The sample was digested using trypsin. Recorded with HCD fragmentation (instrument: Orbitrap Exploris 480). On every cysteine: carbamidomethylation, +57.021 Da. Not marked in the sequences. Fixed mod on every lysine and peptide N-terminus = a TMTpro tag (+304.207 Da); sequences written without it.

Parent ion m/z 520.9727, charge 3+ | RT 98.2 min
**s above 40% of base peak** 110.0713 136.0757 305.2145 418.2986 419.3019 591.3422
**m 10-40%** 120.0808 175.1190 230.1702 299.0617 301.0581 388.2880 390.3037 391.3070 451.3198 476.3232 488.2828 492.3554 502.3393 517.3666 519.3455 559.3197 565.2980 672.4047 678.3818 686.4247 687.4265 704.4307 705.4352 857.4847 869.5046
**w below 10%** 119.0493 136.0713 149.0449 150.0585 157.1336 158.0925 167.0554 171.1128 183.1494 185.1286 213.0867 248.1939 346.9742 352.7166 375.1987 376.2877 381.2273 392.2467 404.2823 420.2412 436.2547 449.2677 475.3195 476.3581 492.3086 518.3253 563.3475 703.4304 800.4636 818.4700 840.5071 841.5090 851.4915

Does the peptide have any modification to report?
The answer is no.

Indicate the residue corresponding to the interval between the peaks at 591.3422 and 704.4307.
Between the peaks lies a gap of 113.0885, matching leucine or isoleucine (L/I), for which the residue mass is 113.0841.

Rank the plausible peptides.
GSAALGGALALAER
Reliability: 0.99

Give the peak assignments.
175.1190 -> y1+, 375.1987 -> y3+, 488.2828 -> y4+, 559.3197 -> y5+, 672.4047 -> y6+, 800.4636 -> y8+, 857.4847 -> y9+, 449.2677 -> b2+, 591.3422 -> b4+, 704.4307 -> b5+, 818.4700 -> b7+, 158.0925 -> y1-NH3+, 420.2412 -> y9-H2O++, 492.3086 -> a3+, 563.3475 -> a4+, 305.2145 -> tag ion